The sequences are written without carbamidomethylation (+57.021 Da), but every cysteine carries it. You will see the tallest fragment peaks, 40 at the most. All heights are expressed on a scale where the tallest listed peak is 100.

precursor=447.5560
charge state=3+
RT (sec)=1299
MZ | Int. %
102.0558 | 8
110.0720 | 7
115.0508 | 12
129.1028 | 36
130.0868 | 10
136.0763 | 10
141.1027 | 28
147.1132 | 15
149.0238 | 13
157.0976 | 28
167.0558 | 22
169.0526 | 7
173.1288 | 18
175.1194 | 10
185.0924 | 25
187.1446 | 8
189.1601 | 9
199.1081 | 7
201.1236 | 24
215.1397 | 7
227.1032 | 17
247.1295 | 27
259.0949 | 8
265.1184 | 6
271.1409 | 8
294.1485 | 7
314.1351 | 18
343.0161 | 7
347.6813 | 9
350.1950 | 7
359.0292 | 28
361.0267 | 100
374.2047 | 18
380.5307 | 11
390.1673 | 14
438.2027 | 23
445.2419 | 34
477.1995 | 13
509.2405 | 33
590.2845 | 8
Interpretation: SPEYLK(gg)AGSM(ox)K (99%)
Molecular formula: C57H93N15O20S | Error: +1.5 ppm | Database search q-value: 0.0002 | From protein: Unconventional myosin-VI (MYO6, Q9UM54) | Protein positions: 297-307 | Precursor neutral mass: 1339.646 Da | Residues whose order the peaks leave open: S1-P2, G8-S9
Peak identities:
147.1132	y1
294.1485	y2
438.2027	y4
509.2405	y5
185.0924	b2
314.1351	b3
477.1995	b4
590.2845	b5
129.1028	y1-H2O
130.0868	y1-NH3
374.2047	y4-CH4SO
445.2419	y5-CH4SO
157.0976	a2
390.1673	internal PEY
102.0558	immonium E
136.0763	immonium Y

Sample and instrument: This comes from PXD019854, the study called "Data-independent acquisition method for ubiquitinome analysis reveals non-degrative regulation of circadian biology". Material from Homo sapiens was analysed. Protease used: trypsin. Fragmentation was carried out by HCD, with Q Exactive as the instrument.